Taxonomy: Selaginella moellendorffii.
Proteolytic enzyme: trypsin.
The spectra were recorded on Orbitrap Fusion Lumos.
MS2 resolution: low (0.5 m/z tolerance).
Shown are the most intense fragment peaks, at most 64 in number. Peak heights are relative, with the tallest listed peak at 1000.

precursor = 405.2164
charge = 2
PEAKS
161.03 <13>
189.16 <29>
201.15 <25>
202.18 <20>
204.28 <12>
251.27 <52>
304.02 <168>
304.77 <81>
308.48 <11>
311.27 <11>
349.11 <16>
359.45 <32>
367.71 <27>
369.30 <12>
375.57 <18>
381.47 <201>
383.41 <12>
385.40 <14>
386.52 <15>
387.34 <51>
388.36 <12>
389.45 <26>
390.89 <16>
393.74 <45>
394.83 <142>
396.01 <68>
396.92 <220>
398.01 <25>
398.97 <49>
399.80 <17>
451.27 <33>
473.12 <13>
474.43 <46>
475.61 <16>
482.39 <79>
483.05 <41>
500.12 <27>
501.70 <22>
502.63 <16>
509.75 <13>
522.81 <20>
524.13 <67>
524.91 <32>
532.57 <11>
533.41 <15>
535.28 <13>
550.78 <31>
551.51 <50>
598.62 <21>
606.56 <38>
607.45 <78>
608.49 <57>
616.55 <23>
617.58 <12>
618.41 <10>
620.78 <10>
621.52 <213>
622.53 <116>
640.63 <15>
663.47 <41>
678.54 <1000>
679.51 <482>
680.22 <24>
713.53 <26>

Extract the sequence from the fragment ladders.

Converting the precursor at m/z 405.2164 (2+) to neutral mass gives 808.418 Da.

y-ion ladder, read starting at the C-terminus, from H2O plus a proton (19.018):
y(n) 359.45: +340.43 = unidentified residues
y(n) 474.43: +114.98 = D
y(n) 621.52: +147.09 = F
y(n) 678.54: +57.02 = G
Remainder from the last y ion to MH+: 130.89 = M

b ladder from the N-terminus, baseline proton = 1.007:
b2 189.16: +188.15 = a gap, perhaps G + M, or S + T
b4 451.27: +262.11 = a gap, perhaps D + F, or D + M(+15.99), or M + M, or V + Y
b6 663.47: +212.20 = a gap, perhaps D + P, or L/I + V
MH+ minus water minus the last b ion: 127.94 = K/Q

Together the steps give MGFD{212.20}(K/Q), with each open stretch written as its mass.

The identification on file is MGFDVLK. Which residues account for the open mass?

VL accounts for the 212.20 gap (calc. 212.152).
Total: 808.415 Da calculated, 808.418 Da from the precursor.

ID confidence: 0.90
Peak assignments: 359.45: y3 | 474.43: y4 | 621.52: y5 | 678.54: y6 | 189.16: b2 | 451.27: b4 | 663.47: b6 | 475.61: y4 M+1 | 679.51: y6 M+1